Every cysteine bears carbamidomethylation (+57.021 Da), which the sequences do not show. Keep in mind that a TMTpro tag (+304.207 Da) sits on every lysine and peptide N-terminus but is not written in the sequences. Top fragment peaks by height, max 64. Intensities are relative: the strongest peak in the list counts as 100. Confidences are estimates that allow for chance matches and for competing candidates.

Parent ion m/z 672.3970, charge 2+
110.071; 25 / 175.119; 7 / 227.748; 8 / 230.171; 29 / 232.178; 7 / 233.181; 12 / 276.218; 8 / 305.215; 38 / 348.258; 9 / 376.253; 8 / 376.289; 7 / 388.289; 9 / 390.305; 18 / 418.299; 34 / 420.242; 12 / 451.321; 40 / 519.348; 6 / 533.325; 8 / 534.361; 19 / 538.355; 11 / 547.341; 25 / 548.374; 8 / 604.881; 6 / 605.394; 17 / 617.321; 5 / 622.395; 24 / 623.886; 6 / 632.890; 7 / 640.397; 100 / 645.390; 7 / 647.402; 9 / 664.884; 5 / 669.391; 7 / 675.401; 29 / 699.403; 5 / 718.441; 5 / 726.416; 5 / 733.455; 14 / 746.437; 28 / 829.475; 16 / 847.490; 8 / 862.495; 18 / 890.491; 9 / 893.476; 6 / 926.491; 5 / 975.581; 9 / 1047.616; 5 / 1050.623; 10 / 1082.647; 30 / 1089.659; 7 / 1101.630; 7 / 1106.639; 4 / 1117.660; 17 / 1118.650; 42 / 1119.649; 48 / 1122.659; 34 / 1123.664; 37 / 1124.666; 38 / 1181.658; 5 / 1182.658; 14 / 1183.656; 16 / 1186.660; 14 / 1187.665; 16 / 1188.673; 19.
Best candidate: ALEGMSK - strong
Theoretical neutral mass: 1342.7776 Da; Precursor error: +1.4 ppm; Intensity explained: 15%; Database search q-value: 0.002; Protein: RNA-binding protein 34 (RBM34, P42696); Measured neutral mass: 1342.779 Da; Order not fixed by the main ion series: L2-E3
Fragment annotation:
- 305.215: whole tag
- 348.258: a1
- 376.253: b1
- 451.321: y1
- 538.355: y2
- 647.402: a4
- 669.391: y3
- 675.401: b4
- 726.416: y4
- 893.476: b6

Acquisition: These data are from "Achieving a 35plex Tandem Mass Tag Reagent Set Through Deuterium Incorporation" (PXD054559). Source species: Homo sapiens. Recorded for this sample: material: cells. The digestion used trypsin. The spectra were recorded with HCD fragmentation.